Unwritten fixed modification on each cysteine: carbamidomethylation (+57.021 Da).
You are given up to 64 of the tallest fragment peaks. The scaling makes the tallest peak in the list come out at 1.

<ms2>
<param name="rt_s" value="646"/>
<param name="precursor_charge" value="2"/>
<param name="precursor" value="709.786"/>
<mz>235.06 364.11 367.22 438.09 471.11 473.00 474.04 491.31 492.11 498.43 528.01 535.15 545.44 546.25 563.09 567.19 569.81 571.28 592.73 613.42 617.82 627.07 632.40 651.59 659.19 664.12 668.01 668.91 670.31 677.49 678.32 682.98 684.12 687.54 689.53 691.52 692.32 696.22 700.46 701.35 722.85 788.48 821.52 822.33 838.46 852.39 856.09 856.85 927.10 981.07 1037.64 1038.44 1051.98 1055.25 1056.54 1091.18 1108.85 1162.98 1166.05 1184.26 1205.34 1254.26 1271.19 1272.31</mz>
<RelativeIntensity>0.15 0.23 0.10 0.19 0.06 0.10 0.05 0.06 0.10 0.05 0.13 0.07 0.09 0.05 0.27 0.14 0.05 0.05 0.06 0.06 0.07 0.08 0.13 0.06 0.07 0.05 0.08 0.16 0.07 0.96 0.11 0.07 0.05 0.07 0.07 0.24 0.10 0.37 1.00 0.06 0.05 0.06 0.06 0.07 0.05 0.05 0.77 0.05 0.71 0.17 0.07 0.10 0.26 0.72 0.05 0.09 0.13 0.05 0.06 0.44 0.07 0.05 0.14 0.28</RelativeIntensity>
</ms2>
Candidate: M[Oxidation]SEQACEEAGYK - high
Modifications: oxidation on M1
Matched intensity: 59%
Bond coverage: 10 of 11
Protein's organism: Trichococcus patagoniensis
Matched peaks: b2 (235.06) | b3 (364.11) | y3 (367.22) | y4 (438.09) | b4 (492.11) | y9^2+ (528.01) | a5 (535.15) | b5 (563.09) | y5 (567.19) | y10^2+ (592.73) | y6 (696.22) | prec-H2O^2+ (700.46) | y7 (856.09) | y8 (927.10) | b8 (981.07) | y9 (1055.25) | b10-H2O (1091.18) | y10 (1184.26) | y11 (1271.19) | b11 (1272.31)

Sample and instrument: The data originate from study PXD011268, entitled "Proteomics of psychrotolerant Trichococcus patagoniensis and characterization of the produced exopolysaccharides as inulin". Species of origin: Trichococcus patagoniensis. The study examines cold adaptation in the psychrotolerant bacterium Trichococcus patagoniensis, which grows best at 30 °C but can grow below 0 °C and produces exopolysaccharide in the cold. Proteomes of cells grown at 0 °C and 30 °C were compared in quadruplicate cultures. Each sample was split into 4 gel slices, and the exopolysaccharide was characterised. Sample details: strain: DSM 18806T; material: cells; treatment: growth at 0 °C; extract: French press lysate, in-gel tryptic digest; fraction: gel slice b. Digestion was done with trypsin. Data were collected with CID fragmentation on LTQ Orbitrap. Expect fragment mass errors of up to 0.5 m/z.